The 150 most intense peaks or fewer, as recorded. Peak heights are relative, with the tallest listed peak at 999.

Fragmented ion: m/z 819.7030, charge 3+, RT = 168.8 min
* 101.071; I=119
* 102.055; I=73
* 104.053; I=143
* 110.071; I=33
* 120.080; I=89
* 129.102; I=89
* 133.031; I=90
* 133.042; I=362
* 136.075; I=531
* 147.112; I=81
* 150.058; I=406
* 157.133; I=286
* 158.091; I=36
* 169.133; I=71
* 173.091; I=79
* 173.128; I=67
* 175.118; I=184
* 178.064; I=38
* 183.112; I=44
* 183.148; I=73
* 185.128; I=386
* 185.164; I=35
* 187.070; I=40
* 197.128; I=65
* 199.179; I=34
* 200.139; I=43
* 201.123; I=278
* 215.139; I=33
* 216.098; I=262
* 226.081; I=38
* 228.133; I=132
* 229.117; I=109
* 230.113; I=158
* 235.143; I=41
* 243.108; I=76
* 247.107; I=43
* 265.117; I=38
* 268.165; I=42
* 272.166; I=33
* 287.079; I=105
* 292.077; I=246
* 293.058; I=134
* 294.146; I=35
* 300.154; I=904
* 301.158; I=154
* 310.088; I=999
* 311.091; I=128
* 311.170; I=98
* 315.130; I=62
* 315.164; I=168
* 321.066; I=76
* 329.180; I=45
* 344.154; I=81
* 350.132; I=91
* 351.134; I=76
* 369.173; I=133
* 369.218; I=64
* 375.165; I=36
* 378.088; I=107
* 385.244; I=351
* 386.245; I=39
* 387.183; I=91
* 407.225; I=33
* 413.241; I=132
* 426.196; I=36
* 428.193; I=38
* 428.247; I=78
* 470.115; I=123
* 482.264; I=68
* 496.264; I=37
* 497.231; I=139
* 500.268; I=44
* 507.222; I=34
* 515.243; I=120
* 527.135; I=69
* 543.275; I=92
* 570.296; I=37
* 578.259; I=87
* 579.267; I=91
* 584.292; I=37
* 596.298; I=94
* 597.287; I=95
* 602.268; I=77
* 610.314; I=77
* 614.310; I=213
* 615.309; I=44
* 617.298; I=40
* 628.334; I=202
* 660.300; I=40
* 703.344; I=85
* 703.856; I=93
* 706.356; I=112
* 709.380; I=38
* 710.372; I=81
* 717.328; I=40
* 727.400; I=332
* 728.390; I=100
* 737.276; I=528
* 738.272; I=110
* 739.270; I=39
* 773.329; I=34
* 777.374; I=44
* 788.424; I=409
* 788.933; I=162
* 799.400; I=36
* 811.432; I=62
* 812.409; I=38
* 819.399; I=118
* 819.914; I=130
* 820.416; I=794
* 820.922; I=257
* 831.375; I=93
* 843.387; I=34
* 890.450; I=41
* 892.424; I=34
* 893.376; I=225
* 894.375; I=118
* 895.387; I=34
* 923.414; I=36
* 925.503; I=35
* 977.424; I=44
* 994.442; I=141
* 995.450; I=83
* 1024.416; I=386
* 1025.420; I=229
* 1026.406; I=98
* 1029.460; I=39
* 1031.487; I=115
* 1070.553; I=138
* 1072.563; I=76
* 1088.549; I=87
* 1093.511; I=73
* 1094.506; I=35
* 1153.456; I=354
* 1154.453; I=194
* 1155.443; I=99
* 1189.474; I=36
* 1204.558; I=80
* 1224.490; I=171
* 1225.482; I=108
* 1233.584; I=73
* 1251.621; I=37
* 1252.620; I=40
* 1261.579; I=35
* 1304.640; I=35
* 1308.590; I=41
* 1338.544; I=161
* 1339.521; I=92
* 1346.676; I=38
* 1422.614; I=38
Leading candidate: IADISQVYTQNAEMRPLGC(cam)C(cam)M
Conf.: firm
Lower-ranked matches: nothing close
Modifications: carbamidomethylation on C19 and carbamidomethylation on C20
Precursor error: -3.5 ppm
Explained intensity: 59%
Backbone bonds with an ion: 17 of 20
From protein: Proteasome subunit alpha type-6 (PSMA6, P60900)
Location: 118-138
Organism: Homo sapiens
Stretches of unproven order: I1-A2, T9-Q10, P16-L17
Fragment annotation: y2 (310.09); b3 (300.15); Imm-Y (136.08); y6 (737.28); y1 (150.06); b2 (185.13); y8 (1024.42); Imm-C(cam) (133.04); y9 (1153.46); a4 (385.24); b7 (727.40); a2 (157.13); int IS (201.12); int SQ (216.10); y2-H2O (292.08); y8 isotope (1025.42); y7 (893.38); b6 (628.33); y9 isotope (1154.45); y10 (1224.49); int SQV (315.16); y11 (1338.54); int TQ (230.11); b3 isotope (301.16); Imm-M (104.05); int QV (228.13); b4 (413.24); y2 isotope (311.09); y3 (470.12); Imm-Q (101.07); y7 isotope (894.38); int DI (229.12); int GC(cam)C(cam) (378.09); int ISQ-H2O (311.17); int ADIS (387.18); int TQN (344.15); b7-NH3 (710.37); int ISQV (428.25); b6-H2O (610.31); int C(cam)C(cam) (321.07); int QN (243.11); Imm-E (102.06); b11 (1233.58); y4 (527.14); b5-H2O (482.26); int IS-CO (173.13); int NAE (315.13); int ISQ (329.18); int IS-H2O (183.11); b5 (500.27); int YT-H2O (247.11); int QV-CO (200.14); int PLG (268.17); b8 (890.45); int AD (187.07); a4 isotope (386.25); b7-H2O (709.38); int YT (265.12); int PLGC(cam) (428.19); b12 (1304.64); int YTQN (507.22)

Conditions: Origin (species): Homo sapiens. Fragmentation by HCD.